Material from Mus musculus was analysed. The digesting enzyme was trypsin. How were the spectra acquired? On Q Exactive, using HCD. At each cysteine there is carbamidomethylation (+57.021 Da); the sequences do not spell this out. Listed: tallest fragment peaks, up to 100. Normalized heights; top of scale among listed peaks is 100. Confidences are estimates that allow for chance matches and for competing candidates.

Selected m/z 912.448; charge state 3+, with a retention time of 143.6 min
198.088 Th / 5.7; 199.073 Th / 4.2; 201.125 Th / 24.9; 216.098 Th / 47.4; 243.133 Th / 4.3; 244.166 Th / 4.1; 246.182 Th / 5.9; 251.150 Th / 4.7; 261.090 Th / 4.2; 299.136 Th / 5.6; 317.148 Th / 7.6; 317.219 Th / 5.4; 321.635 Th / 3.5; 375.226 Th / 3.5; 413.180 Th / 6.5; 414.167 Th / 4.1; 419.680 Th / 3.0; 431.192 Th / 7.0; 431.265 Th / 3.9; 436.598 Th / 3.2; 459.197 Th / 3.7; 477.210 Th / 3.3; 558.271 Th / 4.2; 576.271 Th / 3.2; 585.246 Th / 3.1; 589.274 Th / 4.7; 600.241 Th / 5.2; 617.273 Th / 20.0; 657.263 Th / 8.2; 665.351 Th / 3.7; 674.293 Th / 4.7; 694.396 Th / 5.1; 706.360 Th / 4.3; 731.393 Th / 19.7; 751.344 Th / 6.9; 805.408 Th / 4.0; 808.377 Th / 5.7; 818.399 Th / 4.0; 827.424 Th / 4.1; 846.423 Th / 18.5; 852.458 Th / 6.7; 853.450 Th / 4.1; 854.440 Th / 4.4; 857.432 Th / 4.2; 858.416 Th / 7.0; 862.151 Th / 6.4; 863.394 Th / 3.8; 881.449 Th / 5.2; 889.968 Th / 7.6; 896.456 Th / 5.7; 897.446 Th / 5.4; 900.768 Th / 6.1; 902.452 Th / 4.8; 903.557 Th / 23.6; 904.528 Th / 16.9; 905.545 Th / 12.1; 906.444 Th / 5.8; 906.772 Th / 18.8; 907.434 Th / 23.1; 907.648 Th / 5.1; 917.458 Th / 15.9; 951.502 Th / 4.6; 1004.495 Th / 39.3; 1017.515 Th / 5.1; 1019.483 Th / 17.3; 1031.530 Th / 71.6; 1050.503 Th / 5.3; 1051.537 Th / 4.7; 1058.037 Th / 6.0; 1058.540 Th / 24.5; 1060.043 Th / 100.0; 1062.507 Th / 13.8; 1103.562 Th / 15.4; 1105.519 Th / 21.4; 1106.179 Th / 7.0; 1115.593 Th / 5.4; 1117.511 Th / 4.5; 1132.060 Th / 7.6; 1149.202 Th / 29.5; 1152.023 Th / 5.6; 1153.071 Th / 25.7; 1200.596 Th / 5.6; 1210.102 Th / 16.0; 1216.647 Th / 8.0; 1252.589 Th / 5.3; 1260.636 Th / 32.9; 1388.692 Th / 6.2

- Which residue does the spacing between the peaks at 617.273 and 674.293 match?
  The gap is 57.020, which matches glycine (G), residue mass 57.021.

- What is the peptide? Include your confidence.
  SQTNWGPGESFRTALVSADGEEVAVK (prob. 0.99)

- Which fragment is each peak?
  * 198.088 = b2-H2O
* 199.073 = b2-NH3
* 216.098 = b2
* 246.182 = y2
* 299.136 = b3-H2O
* 317.148 = b3
* 317.219 = y3
* 413.180 = b4-H2O
* 414.167 = b4-NH3
* 431.192 = b4
* 459.197 = internal TNWG
* 589.274 = a5
* 600.241 = b5-NH3
* 617.273 = b5
* 657.263 = b6-NH3
* 674.293 = b6
* 731.393 = y7
* 751.344 = b14-H2O++
* 808.377 = b15-NH3++
* 846.423 = y8
* 857.432 = b16-H2O++
* 881.449 = y17-NH3++
* 889.968 = y17++
* 906.444 = precursor-H2O+++
* 906.772 = precursor-NH3+++
* 917.458 = y9
* 1004.495 = y10
* 1031.530 = y20++
* 1051.537 = y21-NH3++
* 1060.043 = y21++
* 1103.562 = y11
* 1152.023 = b22-NH3++
* 1153.071 = y22++
* 1210.102 = y23++
* 1216.647 = y12
* 1260.636 = y24++

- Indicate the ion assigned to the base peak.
  m/z: 1060.043 | Ion: y21++ | Description: the last 21 residues (GPGESFRTALVSADGEEVAVK), charge 2+

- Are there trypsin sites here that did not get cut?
  The missed-cleavage count is 1, with no cut after R12.

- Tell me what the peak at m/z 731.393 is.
  The peak at m/z 731.393 is assigned to y7, which represents the last 7 residues (GEEVAVK), charge 1+.

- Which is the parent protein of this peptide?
  Lamin-B2 (Lmnb2, P21619), residues 526 to 551.